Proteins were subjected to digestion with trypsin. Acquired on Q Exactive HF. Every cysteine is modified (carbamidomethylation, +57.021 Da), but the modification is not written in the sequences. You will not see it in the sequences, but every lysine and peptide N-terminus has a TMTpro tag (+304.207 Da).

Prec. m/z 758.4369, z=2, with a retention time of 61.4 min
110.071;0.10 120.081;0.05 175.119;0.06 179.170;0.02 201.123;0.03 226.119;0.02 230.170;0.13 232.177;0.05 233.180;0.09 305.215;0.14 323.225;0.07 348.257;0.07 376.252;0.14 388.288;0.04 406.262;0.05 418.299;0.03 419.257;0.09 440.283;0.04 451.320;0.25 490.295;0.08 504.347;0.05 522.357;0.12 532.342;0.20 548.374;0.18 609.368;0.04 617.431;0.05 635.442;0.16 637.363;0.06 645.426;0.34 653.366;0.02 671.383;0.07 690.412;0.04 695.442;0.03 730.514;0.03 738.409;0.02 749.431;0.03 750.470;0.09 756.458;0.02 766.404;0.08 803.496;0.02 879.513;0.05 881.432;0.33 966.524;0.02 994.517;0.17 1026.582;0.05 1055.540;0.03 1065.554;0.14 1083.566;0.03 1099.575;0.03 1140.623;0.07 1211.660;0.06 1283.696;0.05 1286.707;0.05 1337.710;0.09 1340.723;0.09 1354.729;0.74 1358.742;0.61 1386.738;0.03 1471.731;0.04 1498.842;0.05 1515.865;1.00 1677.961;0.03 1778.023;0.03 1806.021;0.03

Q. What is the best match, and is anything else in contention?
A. ANFEN[+0.9840]LAK
Est. probability: 0.99

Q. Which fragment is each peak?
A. [(451.320, "y1 +K"), (522.357, "y2 +A"), (635.442, "y3 +L"), (750.470, "y4 +N[+0.9840]"), (879.513, "y5 +E"), (1026.582, "y6 +F"), (1140.623, "y7 +N"), (376.252, "b1 +A"), (490.295, "b2 +N"), (637.363, "b3 +F"), (766.404, "b4 +E"), (881.432, "b5 +N[+0.9840]"), (994.517, "b6 +L"), (1065.554, "b7 +A"), (504.347, "y2-H2O"), (617.431, "y3-H2O"), (348.257, "a1"), (609.368, "a3"), (738.409, "a4"), (966.524, "a6"), (749.431, "precursor-H2O^2"), (1515.865, "precursor"), (120.081, "imm(F)"), (305.215, "cleaved tag")]

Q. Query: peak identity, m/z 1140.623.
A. The ion at m/z 1140.623 is y7, corresponding to the last 7 residues (NFENLAK), charge 1+.

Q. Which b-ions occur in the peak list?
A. b1, b2, b3, b4, b5, b6 and b7.

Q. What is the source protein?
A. Src substrate cortactin (Cttn, Q66HL2), residues 315 to 322.